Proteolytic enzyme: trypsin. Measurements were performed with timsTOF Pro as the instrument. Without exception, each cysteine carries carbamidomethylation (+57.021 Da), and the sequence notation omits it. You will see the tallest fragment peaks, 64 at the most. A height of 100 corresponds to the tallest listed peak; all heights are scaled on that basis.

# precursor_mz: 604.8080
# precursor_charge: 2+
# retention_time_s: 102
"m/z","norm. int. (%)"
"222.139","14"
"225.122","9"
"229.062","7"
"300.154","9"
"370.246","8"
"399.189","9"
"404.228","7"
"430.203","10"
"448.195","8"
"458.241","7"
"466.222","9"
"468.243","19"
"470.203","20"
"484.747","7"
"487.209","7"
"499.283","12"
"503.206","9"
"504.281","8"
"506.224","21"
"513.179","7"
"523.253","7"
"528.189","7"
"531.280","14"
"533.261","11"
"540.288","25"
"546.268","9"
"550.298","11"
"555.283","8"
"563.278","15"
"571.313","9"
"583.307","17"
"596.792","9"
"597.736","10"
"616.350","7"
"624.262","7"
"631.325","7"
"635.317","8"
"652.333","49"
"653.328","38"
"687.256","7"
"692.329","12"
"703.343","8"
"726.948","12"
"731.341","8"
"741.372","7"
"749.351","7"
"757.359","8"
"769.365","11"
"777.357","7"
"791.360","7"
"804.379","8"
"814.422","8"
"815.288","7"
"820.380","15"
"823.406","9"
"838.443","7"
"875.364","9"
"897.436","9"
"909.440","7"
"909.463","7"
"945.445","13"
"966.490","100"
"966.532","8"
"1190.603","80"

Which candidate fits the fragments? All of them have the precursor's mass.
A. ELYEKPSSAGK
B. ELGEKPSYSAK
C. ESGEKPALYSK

B, peptide ELGEKPSYSAK. b and y ions that find a matching peak: 3 for A, 8 for B and 1 for C.

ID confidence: secure, 99%
Peaks accounted for: 225.12 = b2-H2O; 300.15 = b3; 468.24 = y4; 506.22 = internal-PSYSA; 531.28 = y10-H2O++; 540.29 = y10++; 555.28 = y5; 652.33 = y6; 741.37 = b7; 909.46 = y8; 966.49 = y9